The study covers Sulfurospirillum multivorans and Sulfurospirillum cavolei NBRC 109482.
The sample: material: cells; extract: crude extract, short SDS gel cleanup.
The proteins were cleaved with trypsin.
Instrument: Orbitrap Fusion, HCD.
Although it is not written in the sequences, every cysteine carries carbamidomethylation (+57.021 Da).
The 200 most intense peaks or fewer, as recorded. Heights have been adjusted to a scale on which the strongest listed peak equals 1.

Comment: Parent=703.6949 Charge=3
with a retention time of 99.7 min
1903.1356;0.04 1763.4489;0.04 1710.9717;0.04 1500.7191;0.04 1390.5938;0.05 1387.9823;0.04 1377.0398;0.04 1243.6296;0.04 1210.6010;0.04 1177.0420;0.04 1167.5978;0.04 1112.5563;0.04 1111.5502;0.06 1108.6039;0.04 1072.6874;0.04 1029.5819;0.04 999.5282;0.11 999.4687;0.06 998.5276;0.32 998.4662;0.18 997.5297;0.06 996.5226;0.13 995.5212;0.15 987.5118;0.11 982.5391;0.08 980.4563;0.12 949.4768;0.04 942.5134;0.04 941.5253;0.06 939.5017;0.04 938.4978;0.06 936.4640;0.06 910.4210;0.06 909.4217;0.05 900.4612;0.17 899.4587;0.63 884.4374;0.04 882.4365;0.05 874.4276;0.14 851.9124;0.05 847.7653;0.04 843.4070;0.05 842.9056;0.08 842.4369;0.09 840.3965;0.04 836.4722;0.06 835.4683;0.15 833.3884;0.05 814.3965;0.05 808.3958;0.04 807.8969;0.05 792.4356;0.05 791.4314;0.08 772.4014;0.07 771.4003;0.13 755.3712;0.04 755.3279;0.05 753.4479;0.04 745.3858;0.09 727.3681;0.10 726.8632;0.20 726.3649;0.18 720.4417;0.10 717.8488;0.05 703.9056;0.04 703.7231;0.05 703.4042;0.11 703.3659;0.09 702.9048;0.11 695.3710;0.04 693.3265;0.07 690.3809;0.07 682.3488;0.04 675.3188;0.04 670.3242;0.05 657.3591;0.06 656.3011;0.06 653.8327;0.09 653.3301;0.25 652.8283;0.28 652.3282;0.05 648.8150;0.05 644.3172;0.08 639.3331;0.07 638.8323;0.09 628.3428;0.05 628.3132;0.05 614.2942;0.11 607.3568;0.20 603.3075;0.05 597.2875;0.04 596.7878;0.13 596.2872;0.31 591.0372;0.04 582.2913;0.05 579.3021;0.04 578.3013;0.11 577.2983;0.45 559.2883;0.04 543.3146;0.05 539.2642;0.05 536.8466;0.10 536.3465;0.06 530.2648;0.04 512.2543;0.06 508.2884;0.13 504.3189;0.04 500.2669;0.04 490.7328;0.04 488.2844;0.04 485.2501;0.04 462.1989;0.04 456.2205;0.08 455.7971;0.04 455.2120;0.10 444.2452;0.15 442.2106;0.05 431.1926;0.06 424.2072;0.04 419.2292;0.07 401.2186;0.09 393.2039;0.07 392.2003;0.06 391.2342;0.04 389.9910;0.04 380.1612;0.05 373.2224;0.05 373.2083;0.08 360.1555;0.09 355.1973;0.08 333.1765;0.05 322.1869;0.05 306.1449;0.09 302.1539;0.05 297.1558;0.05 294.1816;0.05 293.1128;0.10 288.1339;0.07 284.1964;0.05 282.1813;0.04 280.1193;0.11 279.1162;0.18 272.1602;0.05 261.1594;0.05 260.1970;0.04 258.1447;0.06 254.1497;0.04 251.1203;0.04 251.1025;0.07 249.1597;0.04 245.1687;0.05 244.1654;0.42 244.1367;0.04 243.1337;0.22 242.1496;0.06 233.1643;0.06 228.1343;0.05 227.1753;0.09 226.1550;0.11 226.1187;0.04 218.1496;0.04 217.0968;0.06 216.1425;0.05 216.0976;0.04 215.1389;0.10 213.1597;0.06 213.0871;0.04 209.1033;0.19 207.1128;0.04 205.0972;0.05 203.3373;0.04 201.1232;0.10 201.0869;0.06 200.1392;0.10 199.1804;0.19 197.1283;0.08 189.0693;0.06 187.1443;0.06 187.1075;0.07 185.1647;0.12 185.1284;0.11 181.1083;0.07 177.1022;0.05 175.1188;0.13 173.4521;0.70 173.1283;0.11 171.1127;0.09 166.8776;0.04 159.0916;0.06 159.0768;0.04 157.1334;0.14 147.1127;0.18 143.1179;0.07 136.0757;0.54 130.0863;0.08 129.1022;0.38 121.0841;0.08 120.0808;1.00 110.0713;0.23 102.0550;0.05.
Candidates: {"MGILDYFSAIVGANNVAEPK": "99%"}
Molecular formula: C95H149N23O29S; Calculated mass: 2108.0612 Da; Cleavages seen: 16 of 19; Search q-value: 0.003; From protein: phosphoglycolate phosphatase (gph1, A0AA86DZE0); Taxon: Sulfurospirillum multivorans; Neutral mass: 2108.063 Da
Peak annotations:
y1 +K: 147.1127
y2 +P: 244.1654
y3 +E: 373.2083
y3^2+: 187.1075
y4 +A: 444.2452
y5 +V: 543.3146
y5^2+: 272.1602
y6 +N: 657.3591
y7 +N: 771.4003
y8 +A: 842.4369
y9 +G: 899.4587
y10 +V: 998.5276
b2 +MG: 189.0693
b3 +I: 302.1539
b5 +LD: 530.2648
b6 +Y: 693.3265
b7 +F: 840.3965
b9 +SA: 998.4662
b10 +I: 1111.5502
y1-H2O: 129.1022
y1-NH3: 130.0863
y2-H2O: 226.1550
y3-H2O: 355.1973
y9-NH3: 882.4365
b5-H2O: 512.2543
b6-H2O: 675.3188
b8-H2O: 909.4217
b9-H2O: 980.4563
internal VGA: 228.1343
internal GIL: 284.1964
internal FSA-H2O: 288.1339
internal FSA: 306.1449
internal FSAI: 419.2292
imm E: 102.0550
imm F: 120.0808
imm Y: 136.0757
imm F M+1: 121.0841
y2 M+1: 245.1687
y7 M+1: 772.4014
y9 M+1: 900.4612
b8-H2O M+1: 910.4210
b9 M+1: 999.4687
y10 M+1: 999.5282
b10 M+1: 1112.5563